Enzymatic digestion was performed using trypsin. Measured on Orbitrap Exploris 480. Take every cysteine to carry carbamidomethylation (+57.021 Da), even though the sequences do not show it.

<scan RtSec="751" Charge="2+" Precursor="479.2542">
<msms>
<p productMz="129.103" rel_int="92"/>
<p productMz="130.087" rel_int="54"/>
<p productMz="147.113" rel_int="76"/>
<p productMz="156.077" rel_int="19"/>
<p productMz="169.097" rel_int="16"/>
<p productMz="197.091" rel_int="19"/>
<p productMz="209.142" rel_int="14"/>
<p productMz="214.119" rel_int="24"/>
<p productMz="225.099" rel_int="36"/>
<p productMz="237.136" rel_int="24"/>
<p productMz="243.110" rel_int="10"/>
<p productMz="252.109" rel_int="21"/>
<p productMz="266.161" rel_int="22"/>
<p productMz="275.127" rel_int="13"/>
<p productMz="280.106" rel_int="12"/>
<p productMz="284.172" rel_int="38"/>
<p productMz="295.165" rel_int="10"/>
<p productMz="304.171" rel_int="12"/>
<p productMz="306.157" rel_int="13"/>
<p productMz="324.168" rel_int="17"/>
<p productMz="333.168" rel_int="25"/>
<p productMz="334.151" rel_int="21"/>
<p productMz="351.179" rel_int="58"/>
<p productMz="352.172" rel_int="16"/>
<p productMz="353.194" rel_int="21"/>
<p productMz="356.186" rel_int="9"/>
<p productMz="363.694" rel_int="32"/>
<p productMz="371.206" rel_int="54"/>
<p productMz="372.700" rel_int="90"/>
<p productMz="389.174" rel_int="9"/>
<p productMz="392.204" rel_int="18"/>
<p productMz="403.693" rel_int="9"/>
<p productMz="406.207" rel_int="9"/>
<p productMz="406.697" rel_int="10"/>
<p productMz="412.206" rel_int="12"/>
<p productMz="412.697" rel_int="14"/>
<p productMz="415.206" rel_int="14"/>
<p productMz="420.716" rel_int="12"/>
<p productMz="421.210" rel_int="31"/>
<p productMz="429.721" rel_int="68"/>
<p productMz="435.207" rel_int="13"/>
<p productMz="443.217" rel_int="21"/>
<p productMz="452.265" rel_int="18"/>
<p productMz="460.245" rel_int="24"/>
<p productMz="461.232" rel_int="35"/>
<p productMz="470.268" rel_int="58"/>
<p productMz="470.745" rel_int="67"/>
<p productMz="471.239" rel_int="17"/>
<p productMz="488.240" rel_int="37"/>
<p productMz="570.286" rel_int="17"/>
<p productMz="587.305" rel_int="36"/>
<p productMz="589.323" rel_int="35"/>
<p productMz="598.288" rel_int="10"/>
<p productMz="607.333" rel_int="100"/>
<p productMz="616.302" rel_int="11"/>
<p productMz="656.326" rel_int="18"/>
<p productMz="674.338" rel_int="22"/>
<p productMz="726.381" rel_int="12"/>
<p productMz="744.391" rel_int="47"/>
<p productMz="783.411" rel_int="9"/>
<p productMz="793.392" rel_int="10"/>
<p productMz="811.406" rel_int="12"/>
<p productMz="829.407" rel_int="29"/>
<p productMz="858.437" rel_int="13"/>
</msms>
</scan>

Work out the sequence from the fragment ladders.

Precursor m/z 479.2542, charge 2+, neutral mass 956.494 Da.

y series from the C-terminal end, starting value H2O + H+ (19.018):
y1 147.113: +128.095 = K
y2 284.172: +137.059 = H
y3 371.206: +87.034 = S
y4 470.268: +99.062 = V
y5 607.333: +137.065 = H
y6 744.391: +137.058 = H
y7 858.437: +114.046 = N
Last y -> MH+ (whole peptide): 99.06 = V

b ions, from the N-terminus, starting at a proton (1.007):
b2 214.119: +213.112 = a gap (could be G + R, or N + V, in either order)
b3 351.179: +137.060 = H
b4 488.240: +137.061 = H
b5 587.305: +99.065 = V
b6 674.338: +87.033 = S
b7 811.406: +137.068 = H
How far from the last b ion to MH+ minus water? 128.08 = K

Matched peptide: VNHHVSHK. Calculated mass: 956.494 Da.

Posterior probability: 99%
Annotation: y1-H2O = 129.103, y1-NH3 = 130.087, y1 = 147.113, b2-NH3 = 197.091, HV-CO internal = 209.142, b2 = 214.119, SH internal = 225.099, HV internal = 237.136, NH internal = 252.109, y2-H2O = 266.161, HH internal = 275.127, y2 = 284.172, y5-H2O^2 = 295.165, y5^2 = 304.171, HVS-H2O internal = 306.157, HVS internal = 324.168, b3-H2O = 333.168, b3-NH3 = 334.151, b3 = 351.179, y3-H2O = 353.194, y6-H2O^2 = 363.694, y3 = 371.206, y6^2 = 372.700, b7^2 = 406.207, y7-H2O^2 = 420.716, y7-NH3^2 = 421.210, y7^2 = 429.721, y4-H2O = 452.265, a4 = 460.245, y4 = 470.268, precursor-NH3^2 = 470.745, b4 = 488.240, b5-NH3 = 570.286, b5 = 587.305, y5-H2O = 589.323, y5 = 607.333, b6-H2O = 656.326, b6 = 674.338, y6-H2O = 726.381, y6 = 744.391, b7-H2O = 793.392, b7 = 811.406, y7 = 858.437